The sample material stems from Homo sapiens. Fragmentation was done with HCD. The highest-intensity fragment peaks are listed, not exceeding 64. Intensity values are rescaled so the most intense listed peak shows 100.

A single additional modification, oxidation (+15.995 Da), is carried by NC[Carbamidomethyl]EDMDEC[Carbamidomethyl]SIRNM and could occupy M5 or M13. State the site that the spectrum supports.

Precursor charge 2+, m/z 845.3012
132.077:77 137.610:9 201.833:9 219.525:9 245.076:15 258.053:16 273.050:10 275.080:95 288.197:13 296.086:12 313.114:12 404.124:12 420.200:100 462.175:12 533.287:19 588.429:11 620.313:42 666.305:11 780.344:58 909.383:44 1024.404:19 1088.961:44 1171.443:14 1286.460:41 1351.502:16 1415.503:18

The modification lies on M5, hence NC[Carbamidomethyl]EDM[Oxidation]DEC[Carbamidomethyl]SIRNM. Localization to M5 is in line with y3 at 420.200, y6 at 780.344 and y7 at 909.383; localization to M13 is not.

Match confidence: 99%
Fragment annotation:
* 245.076 = internal ED
* 258.053 = b2-17
* 275.080 = b2
* 404.124 = b3
* 420.200 = y3
* 533.287 = y4
* 620.313 = y5
* 780.344 = y6
* 909.383 = y7
* 1024.404 = y8
* 1171.443 = y9
* 1286.460 = y10
* 1415.503 = y11